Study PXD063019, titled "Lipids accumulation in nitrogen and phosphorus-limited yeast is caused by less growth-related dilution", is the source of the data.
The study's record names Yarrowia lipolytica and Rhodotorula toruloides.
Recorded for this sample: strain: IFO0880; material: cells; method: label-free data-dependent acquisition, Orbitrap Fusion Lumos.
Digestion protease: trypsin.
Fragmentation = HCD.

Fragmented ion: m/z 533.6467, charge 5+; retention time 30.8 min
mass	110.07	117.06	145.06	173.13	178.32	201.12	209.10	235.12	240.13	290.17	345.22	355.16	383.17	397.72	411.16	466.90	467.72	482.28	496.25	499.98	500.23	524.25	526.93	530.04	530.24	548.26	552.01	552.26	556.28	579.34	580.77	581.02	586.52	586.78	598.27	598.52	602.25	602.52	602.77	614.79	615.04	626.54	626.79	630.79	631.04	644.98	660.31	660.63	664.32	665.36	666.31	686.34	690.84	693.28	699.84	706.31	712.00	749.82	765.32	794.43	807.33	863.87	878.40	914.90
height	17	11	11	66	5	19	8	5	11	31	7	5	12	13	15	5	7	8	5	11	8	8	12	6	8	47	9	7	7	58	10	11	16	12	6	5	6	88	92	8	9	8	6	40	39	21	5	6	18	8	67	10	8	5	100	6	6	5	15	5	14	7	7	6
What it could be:
- GSLSDAHPAADM[Oxidation]RDDSLDSQPHVAR | strong, 90%
Calculated monoisotopic mass: 2663.1994 Da | Bond coverage: 8 of 24 | Measured neutral mass: 2663.197 Da | Order taken from the database: G1-S2, L3-A6, P8-D11, M12-D18, S19-Q20, V23-R25
Marked peaks: 345.22 (y3); 482.28 (y4); 579.34 (y5); 290.17 (y5++); 794.43 (y7); 397.72 (y7++); 548.26 (y14+++); 666.31 (y18+++); 712.00 (y19+++); 145.06 (b2); 240.13 (b3-H2O); 117.06 (a2); 530.04 (parent-H2O^5); 530.24 (parent-NH3^5); 355.16 (int(PAAD)); 411.16 (int(SDAH)); 110.07 (H immonium)